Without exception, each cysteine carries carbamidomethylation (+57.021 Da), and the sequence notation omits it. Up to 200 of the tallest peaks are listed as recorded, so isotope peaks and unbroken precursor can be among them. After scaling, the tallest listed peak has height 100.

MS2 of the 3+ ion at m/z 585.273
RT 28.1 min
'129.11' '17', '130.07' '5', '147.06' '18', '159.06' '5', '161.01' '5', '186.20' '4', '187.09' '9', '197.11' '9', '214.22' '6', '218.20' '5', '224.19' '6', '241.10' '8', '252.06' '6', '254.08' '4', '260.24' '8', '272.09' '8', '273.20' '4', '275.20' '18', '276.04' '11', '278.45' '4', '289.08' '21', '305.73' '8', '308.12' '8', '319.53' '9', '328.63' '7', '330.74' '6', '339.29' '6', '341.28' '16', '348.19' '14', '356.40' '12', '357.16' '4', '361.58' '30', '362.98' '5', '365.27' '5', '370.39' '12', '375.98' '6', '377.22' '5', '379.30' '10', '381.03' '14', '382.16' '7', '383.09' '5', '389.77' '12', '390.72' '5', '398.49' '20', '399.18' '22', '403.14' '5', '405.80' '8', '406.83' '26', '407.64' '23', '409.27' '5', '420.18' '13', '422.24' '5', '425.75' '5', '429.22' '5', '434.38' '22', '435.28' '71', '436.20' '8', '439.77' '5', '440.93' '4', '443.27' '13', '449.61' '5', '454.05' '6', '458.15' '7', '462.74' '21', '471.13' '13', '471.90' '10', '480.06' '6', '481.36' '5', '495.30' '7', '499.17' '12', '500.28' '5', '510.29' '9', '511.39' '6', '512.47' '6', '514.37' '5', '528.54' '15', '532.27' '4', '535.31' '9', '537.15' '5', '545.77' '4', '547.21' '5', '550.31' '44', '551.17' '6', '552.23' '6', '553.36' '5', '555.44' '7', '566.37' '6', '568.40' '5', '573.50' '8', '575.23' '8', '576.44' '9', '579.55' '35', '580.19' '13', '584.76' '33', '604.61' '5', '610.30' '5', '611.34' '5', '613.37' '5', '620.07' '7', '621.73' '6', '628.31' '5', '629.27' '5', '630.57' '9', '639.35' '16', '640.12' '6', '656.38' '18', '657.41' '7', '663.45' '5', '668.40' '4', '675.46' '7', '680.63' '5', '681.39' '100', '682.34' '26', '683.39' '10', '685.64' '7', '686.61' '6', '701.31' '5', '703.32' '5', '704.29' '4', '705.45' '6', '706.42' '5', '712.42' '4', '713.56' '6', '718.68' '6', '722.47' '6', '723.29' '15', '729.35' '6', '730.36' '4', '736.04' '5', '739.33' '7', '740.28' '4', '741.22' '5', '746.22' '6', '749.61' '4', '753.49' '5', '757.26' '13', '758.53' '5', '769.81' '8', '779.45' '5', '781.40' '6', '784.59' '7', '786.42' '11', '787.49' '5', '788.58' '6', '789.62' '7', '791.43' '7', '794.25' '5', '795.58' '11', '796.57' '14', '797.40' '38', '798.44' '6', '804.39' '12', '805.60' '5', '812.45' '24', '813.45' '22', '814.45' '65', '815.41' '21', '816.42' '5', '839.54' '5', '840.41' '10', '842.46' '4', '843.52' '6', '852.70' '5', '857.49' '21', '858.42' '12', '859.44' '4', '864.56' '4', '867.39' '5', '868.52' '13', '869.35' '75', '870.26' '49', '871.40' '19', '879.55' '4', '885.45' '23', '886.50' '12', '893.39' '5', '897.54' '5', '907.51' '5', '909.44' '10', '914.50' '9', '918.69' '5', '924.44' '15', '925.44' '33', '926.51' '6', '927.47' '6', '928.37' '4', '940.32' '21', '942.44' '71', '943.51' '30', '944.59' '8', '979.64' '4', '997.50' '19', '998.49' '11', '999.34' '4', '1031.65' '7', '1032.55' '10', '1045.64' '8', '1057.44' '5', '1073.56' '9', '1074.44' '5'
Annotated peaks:
- 681.39: y5
- 869.35: y7
- 942.44: b9
- 435.28: y3
- 814.45: b7
- 870.26: y7 isotope
- 550.31: y4
- 579.55: precursor-H2O³⁺
- 943.51: b9 isotope
- 406.83: y6²⁺
- 682.34: y5 isotope
- 812.45: y6
- 885.45: b8
- 434.38: b8-H2O²⁺
- 815.41: b7 isotope
- 997.50: y9
- 656.38: b5
- 147.06: y1
- 275.20: y2
- 129.11: y1-H2O
- 639.35: b5-NH3
- 443.27: b8²⁺
- 804.39: b14²⁺ or y14-H2O²⁺
- 886.50: b8 isotope
- 795.58: b14-H2O²⁺
- 998.49: y9 isotope
- 379.30: b6²⁺
- 1073.56: b10
- 510.29: b4-NH3
- 436.20: y3 isotope
- 657.41: b5 isotope
- 551.17: y4 isotope
- 214.22: a2
- 1074.44: b10 isotope
Ranked matches: {"QLREETGAGMMDCKK": 0.99}
PTMs: only the fixed ones | Molecular formula: C69H120N22O25S3 | Bonds covered: 10 of 14 | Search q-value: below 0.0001 | Neutral mass: 1752.797 Da | Residues whose order the peaks leave open: Q1-E5

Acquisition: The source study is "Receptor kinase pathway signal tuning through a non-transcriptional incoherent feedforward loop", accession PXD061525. Sample from Arabidopsis thaliana. Recorded for this sample: treatment: CLE45 peptide; material: roots; dose: 20 nM; time: 3 h treatment; extract: anti-GFP immunoprecipitate, gel lane 15-250 kDa. Proteins were digested with trypsin. Run on Orbitrap Fusion. Fragment m/z values are accurate only to about 0.5.